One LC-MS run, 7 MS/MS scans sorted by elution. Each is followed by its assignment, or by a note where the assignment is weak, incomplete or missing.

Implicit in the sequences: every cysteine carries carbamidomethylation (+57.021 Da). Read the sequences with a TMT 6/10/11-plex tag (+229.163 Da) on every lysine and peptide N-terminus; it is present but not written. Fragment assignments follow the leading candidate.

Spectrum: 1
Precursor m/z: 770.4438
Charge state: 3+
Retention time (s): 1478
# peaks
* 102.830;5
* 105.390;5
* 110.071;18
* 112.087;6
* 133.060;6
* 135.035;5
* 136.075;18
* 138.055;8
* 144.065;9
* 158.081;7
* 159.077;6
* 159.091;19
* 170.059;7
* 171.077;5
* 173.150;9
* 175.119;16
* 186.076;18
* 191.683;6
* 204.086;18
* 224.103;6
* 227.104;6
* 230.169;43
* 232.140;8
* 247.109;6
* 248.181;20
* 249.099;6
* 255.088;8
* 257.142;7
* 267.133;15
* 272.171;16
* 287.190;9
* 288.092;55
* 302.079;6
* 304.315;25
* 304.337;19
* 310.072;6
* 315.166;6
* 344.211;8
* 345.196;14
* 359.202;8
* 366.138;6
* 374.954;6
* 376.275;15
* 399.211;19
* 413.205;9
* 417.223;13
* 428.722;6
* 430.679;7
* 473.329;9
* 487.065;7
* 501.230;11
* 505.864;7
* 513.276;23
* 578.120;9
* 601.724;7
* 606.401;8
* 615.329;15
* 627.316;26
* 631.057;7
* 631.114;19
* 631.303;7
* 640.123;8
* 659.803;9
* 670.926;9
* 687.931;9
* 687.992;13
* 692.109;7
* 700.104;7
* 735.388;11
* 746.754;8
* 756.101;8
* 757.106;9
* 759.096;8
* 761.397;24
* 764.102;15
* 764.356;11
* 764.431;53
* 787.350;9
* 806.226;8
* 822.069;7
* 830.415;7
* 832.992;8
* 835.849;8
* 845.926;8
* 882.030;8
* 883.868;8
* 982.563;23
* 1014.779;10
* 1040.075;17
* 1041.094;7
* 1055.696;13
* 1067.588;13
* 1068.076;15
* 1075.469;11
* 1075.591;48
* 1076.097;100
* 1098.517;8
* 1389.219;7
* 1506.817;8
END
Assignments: 376.275 [y(1) +K]; 473.329 [y(2) +P]; 1055.696 [y(5) +PQK]; 606.401 [y(6)++ +R]; 670.926 [y(7)++ +E]; 882.030 [y(10)++ +VHW]; 982.563 [y(12)++ +NS]; 345.196 [b(1) +D]; 627.316 [b(8)++]; 764.102 [precursor-H2O+++]; 764.431 [precursor-NH3+++]; 110.071 [Imm-H]; 112.087 [Imm-R-NH3]; 159.091 [Imm-W]; 230.169 [cleaved tag]
Possible peptides:
- DNSVHWERPQKPK isolated at M+1 (prob. 80%)

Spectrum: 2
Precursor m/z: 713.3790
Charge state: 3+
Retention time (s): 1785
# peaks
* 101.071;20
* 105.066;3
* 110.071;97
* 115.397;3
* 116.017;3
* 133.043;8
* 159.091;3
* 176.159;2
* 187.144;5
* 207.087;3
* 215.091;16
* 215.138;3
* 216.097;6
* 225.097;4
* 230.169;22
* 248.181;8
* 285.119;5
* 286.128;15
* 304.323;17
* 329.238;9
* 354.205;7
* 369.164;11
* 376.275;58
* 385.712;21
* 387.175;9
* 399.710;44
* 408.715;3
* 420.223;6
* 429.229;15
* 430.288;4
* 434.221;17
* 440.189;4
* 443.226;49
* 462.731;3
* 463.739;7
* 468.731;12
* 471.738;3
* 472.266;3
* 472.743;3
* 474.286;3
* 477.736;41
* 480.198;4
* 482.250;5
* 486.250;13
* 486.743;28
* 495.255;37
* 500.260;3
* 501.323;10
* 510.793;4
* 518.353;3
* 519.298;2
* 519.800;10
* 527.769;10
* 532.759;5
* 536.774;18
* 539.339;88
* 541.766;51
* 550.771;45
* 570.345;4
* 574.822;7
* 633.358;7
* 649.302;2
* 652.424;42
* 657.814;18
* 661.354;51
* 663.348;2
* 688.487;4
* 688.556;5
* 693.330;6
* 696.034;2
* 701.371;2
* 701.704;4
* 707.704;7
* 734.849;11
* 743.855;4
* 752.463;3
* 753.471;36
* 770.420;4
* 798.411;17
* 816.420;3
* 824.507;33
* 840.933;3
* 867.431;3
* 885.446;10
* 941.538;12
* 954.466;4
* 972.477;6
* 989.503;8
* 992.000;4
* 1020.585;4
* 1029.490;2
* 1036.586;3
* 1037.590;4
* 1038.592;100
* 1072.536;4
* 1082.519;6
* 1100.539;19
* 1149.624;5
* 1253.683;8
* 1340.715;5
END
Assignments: 376.275 [y(1) +K]; 539.339 [y(2) +Y]; 652.424 [y(3) +L]; 753.471 [y(4) +T]; 824.507 [y(5) +A]; 1036.586 [y(7) +PN[+0.9840]]; 329.238 [b(1) +V]; 430.288 [b(2) +T]; 501.323 [b(3) +A]; 661.354 [b(4) +C]; 798.411 [b(5) +H]; 399.710 [b(5)++]; 885.446 [b(6) +S]; 443.226 [b(6)++]; 972.477 [b(7) +S]; 486.743 [b(7)++]; 1100.539 [b(8) +Q]; 550.771 [b(8)++]; 867.431 [b(6)-H2O]; 434.221 [b(6)-H2O++]; 954.466 [b(7)-H2O]; 477.736 [b(7)-H2O++]; 1082.519 [b(8)-H2O]; 541.766 [b(8)-H2O++]; 633.358 [a(4)]; 770.420 [a(5)]; 1072.536 [a(8)]; 187.144 [internal-TL-CO]; 207.087 [internal-HS-H2O]; 215.138 [internal-TL]; 216.097 [internal-SQ]; 225.097 [internal-HS]; 440.189 [internal-HSSQ]; 101.071 [Imm-Q]; 110.071 [Imm-H]; 133.043 [Imm-C(cam)]; 230.169 [cleaved tag]; 1037.590 [y(7) 13C]; 1038.592 [y(7) 13C2]
Possible peptides:
- VTACHSSQPN[+0.9840]ATLYK isolated at M+2 (prob. 80%)
- VTACHSSQPNATLYK isolated at M+3 (prob. 5%)

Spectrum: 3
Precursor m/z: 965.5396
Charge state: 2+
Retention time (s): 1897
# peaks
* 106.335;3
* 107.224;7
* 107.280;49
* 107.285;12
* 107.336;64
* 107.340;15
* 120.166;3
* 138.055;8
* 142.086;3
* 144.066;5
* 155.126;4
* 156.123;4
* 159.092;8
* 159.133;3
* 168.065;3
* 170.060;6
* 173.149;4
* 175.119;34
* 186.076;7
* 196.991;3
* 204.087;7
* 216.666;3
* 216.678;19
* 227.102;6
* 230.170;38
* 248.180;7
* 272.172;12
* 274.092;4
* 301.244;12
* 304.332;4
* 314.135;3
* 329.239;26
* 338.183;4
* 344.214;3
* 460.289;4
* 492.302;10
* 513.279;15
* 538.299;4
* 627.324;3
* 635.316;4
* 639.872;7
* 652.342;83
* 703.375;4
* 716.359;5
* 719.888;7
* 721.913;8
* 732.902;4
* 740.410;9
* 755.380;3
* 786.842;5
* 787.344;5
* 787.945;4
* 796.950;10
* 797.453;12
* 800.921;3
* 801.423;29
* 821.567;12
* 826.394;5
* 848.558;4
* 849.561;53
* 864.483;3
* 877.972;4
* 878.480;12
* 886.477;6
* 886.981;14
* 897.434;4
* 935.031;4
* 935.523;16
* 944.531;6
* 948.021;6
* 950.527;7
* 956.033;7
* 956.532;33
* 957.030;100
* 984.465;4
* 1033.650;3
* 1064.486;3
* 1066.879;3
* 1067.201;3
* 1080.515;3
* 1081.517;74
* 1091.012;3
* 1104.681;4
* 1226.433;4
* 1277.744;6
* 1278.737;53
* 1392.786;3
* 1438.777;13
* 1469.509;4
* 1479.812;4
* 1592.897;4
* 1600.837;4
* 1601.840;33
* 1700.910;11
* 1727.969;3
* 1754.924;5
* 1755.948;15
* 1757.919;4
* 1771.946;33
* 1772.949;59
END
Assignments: 175.119 [y(1) +R]; 338.183 [y(2) +Y]; 538.299 [y(4) +SL]; 652.342 [y(5) +N]; 329.239 [b(1) +V]; 492.302 [b(2) +Y]; 849.561 [b(3) +K]; 1033.650 [b(5) +PS]; 1104.681 [b(6) +A]; 635.316 [y(5)-NH3]; 301.244 [a(1)]; 821.567 [a(3)]; 230.170 [cleaved tag]
Possible peptides:
- VYKPSAGN[+0.9840]NSLYR isolated at M+2 (prob. 85%)
- VYKPSAGNNSLYR isolated at M+3 (prob. 5%)
Modified residues: deamidation on N8; Molecular formula: C81[13C]8H140N20[15N]2O25

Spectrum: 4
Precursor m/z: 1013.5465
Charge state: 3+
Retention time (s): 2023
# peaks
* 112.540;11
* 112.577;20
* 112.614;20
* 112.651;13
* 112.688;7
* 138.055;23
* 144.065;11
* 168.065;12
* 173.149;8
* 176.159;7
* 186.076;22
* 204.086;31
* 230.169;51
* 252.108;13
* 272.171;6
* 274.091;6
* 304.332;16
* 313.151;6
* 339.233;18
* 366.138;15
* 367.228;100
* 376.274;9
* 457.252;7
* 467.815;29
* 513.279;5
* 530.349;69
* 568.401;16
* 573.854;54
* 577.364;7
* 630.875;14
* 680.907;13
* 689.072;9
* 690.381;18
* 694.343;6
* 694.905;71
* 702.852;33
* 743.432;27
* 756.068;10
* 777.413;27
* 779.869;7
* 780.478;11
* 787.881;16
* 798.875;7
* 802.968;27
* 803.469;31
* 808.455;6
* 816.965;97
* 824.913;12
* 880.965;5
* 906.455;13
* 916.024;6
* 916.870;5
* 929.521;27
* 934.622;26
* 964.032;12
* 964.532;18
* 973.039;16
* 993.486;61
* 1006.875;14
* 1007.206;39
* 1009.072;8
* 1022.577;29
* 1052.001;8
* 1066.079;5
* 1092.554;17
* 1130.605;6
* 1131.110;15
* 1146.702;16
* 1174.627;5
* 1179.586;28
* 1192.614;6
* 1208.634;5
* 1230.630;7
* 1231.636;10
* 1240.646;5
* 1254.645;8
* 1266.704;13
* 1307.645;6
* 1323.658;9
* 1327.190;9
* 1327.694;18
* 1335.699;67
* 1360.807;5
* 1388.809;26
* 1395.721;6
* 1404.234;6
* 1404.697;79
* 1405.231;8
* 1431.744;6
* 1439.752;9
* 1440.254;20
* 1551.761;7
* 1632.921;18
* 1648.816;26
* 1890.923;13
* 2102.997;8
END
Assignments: 376.274 [y(1) +K]; 530.349 [y(3) +PG]; 690.381 [y(4) +C]; 777.413 [y(5) +S]; 906.455 [y(6) +E]; 993.486 [y(7) +S]; 1092.554 [y(8) +V]; 1179.586 [y(9) +S]; 1307.645 [y(10) +Q]; 1404.697 [y(11) +P]; 702.852 [y(11)++]; 1551.761 [y(12) +F]; 1648.816 [y(13) +P]; 824.913 [y(13)++]; 1890.923 [y(15) +NQ]; 2102.997 [y(17) +PD]; 1052.001 [y(17)++]; 1230.630 [y(18)++ +K]; 1335.699 [y(20)++ +PL]; 367.228 [b(1) +H]; 577.364 [b(3) +PL]; 934.622 [b(4) +K]; 467.815 [b(4)++]; 1146.702 [b(6) +PD]; 573.854 [b(6)++]; 630.875 [b(7)++ +N]; 1388.809 [b(8) +Q]; 694.905 [b(8)++]; 743.432 [b(9)++ +P]; 1632.921 [b(10) +F]; 816.965 [b(10)++]; 929.521 [b(12)++ +PQ]; 973.039 [b(13)++ +S]; 1022.577 [b(14)++ +V]; 1066.079 [b(15)++ +S]; 1130.605 [b(16)++ +E]; 694.343 [y(11)-NH3++]; 1327.190 [y(20)-NH3++]; 808.455 [b(10)-NH3++]; 964.032 [b(13)-H2O++]; 964.532 [b(13)-NH3++]; 339.233 [a(1)]; 1360.807 [a(8)]; 1006.875 [precursor-H2O+++]; 1007.206 [precursor-NH3+++]; 313.151 [internal-PQS]; 568.401 [internal-PLK]; 780.478 [internal-PLKPD]; 230.169 [cleaved tag]; 1131.110 [b(16)++ 13C]; 1327.694 [y(20)-NH3++ 13C]
Possible peptides:
- HPLKPDNQPFPQSVSESCPGK isolated at M+2 (prob. 99%)
Modified residues: only the fixed ones; Molecular formula: C126[13C]12H217N32[15N]3O39S

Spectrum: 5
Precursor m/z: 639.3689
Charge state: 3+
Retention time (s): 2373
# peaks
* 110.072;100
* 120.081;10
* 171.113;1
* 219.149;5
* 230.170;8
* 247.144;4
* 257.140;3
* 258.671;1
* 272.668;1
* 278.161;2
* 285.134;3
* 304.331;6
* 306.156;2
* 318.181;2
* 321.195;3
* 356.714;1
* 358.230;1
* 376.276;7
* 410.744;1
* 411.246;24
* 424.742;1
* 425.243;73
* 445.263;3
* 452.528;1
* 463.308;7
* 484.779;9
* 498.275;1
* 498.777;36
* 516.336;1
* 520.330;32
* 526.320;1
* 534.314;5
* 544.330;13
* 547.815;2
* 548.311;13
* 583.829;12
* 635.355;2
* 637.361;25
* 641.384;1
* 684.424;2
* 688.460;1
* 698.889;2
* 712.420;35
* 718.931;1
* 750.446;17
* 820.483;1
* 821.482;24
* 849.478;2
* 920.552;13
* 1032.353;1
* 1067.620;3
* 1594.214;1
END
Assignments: 376.276 [y(1) +K]; 463.308 [y(2) +S]; 520.330 [y(3) +G]; 635.355 [y(4) +N[+0.9840]]; 318.181 [y(4)++]; 637.361 [y(10)++]; 358.230 [b(1) +Q]; 445.263 [b(2) +S]; 544.330 [b(3) +V]; 641.384 [b(4) +P]; 712.420 [b(5) +A]; 849.478 [b(6) +H]; 425.243 [b(6)++]; 498.777 [b(7)++ +F]; 548.311 [b(8)++ +V]; 583.829 [b(9)++ +A]; 526.320 [b(3)-H2O]; 516.336 [a(3)]; 684.424 [a(5)]; 821.482 [a(6)]; 171.113 [internal-VA]; 219.149 [internal-FV-CO]; 247.144 [internal-FV]; 257.140 [internal-HF-CO]; 285.134 [internal-HF]; 306.156 [internal-PAH]; 110.072 [Imm-H]; 120.081 [Imm-F]; 230.170 [cleaved tag]
Possible peptides:
- QSVPAHFVALN[+0.9840]GSK isolated at M+2 (prob. 90%)
Modified residues: deamidation on N11; Molecular formula: C81[13C]8H142N20[15N]2O24

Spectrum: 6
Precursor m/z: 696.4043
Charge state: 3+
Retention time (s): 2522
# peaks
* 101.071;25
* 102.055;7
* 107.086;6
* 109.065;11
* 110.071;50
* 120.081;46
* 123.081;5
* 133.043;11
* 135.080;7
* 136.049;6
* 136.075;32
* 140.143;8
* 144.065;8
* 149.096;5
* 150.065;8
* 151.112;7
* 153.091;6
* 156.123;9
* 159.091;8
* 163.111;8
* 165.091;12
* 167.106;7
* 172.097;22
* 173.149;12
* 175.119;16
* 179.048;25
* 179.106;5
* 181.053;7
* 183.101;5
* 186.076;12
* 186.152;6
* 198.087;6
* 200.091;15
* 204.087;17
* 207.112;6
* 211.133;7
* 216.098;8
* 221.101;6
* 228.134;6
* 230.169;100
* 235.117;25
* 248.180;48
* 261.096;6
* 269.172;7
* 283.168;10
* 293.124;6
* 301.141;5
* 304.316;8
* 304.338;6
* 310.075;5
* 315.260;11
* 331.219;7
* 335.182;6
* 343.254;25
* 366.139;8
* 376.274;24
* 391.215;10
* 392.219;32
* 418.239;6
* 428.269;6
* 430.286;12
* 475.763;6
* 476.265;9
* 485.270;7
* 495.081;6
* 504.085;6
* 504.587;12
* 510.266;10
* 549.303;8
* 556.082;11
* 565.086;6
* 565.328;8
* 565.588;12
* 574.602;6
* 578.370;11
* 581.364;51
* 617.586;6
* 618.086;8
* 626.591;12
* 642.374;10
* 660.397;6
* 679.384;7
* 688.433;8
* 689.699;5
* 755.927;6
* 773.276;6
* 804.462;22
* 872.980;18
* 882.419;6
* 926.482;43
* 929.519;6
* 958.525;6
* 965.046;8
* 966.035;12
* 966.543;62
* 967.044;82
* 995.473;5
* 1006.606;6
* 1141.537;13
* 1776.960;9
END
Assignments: 376.274 [y(1) +K]; 578.370 [y(3) +TT]; 804.462 [y(5) +PE]; 581.364 [y(6)++ +K]; 755.927 [y(9)++ +YAD]; 872.980 [y(11)++ +SF]; 343.254 [b(1) +L]; 430.286 [b(2) +S]; 926.482 [b(6)]; 642.374 [b(7)++ +K]; 315.260 [a(1)]; 102.055 [Imm-E]; 120.081 [Imm-F]; 136.075 [Imm-Y]; 230.169 [cleaved tag]
Possible peptides:
- LSFYADKPETTK (prob. 99%)
Modified residues: only the fixed ones; Molecular formula: C88[13C]12H158N17[15N]3O27; Precursor error: -0.4 ppm

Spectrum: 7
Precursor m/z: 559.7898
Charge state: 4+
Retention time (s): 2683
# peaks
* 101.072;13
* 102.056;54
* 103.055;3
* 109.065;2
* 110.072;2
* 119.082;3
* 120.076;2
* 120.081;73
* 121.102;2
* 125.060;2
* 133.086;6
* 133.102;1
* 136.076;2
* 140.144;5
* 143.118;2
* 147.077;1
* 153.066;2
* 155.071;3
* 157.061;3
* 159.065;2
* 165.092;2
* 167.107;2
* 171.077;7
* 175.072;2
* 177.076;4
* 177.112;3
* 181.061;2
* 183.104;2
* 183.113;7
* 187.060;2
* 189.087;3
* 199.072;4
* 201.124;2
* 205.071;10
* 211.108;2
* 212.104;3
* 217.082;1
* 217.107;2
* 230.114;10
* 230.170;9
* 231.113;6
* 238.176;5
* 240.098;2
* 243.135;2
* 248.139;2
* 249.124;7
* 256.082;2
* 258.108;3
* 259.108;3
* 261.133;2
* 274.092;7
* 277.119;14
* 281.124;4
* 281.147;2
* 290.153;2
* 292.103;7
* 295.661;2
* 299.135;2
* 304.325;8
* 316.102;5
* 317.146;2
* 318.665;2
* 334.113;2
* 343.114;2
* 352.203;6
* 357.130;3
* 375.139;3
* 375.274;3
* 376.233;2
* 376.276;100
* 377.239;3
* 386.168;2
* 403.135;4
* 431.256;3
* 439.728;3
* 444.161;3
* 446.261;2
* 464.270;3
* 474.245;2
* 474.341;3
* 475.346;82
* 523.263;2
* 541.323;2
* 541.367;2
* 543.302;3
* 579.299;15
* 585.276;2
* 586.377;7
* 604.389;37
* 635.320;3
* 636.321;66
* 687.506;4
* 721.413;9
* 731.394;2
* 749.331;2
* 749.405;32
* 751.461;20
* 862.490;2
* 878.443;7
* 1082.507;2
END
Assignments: 376.276 [y(1) +K]; 475.346 [y(2) +V]; 238.176 [y(2)++]; 604.389 [y(3) +E]; 751.461 [y(4) +F]; 376.233 [y(4)++]; 377.239 [b(1) +F]; 464.270 [b(2) +S]; 579.299 [b(3) +D]; 636.321 [b(4) +G]; 749.405 [b(5) +L]; 878.443 [b(6) +E]; 586.377 [y(3)-H2O]; 862.490 [y(5)-NH3]; 431.256 [y(5)-H2O++]; 446.261 [b(2)-H2O]; 731.394 [b(5)-H2O]; 721.413 [a(5)]; 147.077 [internal-SS-CO]; 157.061 [internal-SS-H2O]; 171.077 [internal-ST-H2O]; 175.072 [internal-SS]; 189.087 [internal-ST]; 199.072 [internal-ES-H2O]; 212.104 [internal-TQ-H2O]; 217.082 [internal-ES]; 230.114 [internal-TQ]; 243.135 [internal-LE]; 249.124 [internal-FE-CO]; 259.108 [internal-FE-H2O]; 277.119 [internal-FE]; 299.135 [internal-STQ-H2O]; 317.146 [internal-STQ]; 101.072 [Imm-Q]; 102.056 [Imm-E]; 120.081 [Imm-F]; 230.170 [cleaved tag]
Possible peptides:
- FSDGLESNSSTQFEVK isolated at M+3 (prob. 65%)
- FSDGLESN[+0.9840]SSTQFEVK isolated at M+2 (prob. 25%)

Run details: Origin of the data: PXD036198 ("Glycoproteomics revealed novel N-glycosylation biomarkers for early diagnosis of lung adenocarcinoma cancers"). organism=Homo sapiens. The study asked whether plasma protein N-glycosylation sites can serve as biomarkers for early diagnosis of lung adenocarcinoma. Plasma from stage I lung adenocarcinoma patients and healthy controls was TMT-labelled, enriched for N-glycopeptides and analysed by LC-MS/MS. Only a few fraction runs of one multiplexed set are deposited here. Plasma digested with trypsin, TMT 10plex labelled, high-pH fractionated, HILIC N-glycopeptide enrichment, PNGase F deglycosylation, C18 desalting; nanoLC-MS/MS on Q Exactive HF-X, data-dependent HCD top 20. Recorded for this sample: material: blood plasma; extract: HILIC-enriched N-glycopeptides, deglycosylated with PNGase F; mixed groups: stage I lung adenocarcinoma and healthy controls. Protein cleavage by trypsin. These are HCD spectra.